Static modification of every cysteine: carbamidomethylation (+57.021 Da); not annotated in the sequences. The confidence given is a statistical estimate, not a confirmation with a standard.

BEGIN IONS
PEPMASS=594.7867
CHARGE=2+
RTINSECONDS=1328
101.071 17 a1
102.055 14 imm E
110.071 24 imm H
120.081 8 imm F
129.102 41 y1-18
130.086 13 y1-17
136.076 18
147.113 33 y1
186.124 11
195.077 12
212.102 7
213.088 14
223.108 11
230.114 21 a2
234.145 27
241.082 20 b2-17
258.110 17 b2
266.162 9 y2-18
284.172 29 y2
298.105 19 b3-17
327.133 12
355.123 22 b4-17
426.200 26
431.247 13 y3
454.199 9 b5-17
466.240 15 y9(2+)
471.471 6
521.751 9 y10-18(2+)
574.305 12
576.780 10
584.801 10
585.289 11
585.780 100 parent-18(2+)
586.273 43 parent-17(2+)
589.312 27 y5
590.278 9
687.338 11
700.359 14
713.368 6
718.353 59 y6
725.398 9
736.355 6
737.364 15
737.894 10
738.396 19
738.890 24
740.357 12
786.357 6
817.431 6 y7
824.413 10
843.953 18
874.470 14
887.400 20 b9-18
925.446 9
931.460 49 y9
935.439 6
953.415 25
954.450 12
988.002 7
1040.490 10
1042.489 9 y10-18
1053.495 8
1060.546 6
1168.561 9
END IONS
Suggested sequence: QEGGVESAFHK
Match confidence: 99%
Modified residues: none; Chemical formula: C51H77N15O18; Calculated monoisotopic mass: 1187.5571 Da; Error: +1.5 ppm; Matched intensity: 58%; Backbone bonds with an ion: 7 of 10; Protein: Macrophage-capping protein (CAPG, P40121); Position in protein: 117-127; Taxon: Homo sapiens; Observed mass: 1187.559 Da; Residues whose order the peaks leave open: Q1-E2, S7-A8

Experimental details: Source species: Homo sapiens. Fragmented by HCD.